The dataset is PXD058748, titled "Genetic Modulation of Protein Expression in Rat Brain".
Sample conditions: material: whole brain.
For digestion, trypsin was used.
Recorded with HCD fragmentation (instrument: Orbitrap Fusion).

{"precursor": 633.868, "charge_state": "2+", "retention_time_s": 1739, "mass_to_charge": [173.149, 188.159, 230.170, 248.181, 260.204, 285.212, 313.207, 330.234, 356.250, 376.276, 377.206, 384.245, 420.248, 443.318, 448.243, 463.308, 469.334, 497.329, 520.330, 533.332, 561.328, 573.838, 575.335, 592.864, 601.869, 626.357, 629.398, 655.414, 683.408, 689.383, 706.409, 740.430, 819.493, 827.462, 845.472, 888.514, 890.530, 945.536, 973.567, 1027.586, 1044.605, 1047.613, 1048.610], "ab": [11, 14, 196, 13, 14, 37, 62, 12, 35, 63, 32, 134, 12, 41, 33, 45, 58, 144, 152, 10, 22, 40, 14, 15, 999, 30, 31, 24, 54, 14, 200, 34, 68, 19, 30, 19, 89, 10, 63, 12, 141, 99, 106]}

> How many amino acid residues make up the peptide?
The peptide has 7 residues.

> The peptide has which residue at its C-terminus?
K, lysine.

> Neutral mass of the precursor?
The m/z less the proton mass (1.00728), all multiplied by 2, is 1265.721 Da.

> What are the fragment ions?
376.276 is y1 +K[TMT6plex], 463.308 is y2 +S, 520.330 is y3 +G, 706.409 is y4 +W, 819.493 is y5 +I, 890.530 is y6 +A, 377.206 is b1 +[TMT6plex]-M[Oxidation], 448.243 is b2 +A, 561.328 is b3 +I, 689.383 is y4-NH3, 384.245 is b2-CH4SO, 497.329 is b3-CH4SO, 683.408 is b4-CH4SO, 740.430 is b5-CH4SO, 827.462 is b6-CH4SO, 420.248 is a2, 533.332 is a3, 601.869 is parent-CH4SO 2+, 230.170 is tag ion

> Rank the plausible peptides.
[TMT6plex]-M[Oxidation]AIWGSK[TMT6plex]
Confidence in the match: 99%

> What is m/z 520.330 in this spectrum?
m/z 520.330 is identified as y3, representing the last 3 residues (GSK), charge 1+.

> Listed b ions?
b1, b2 and b3.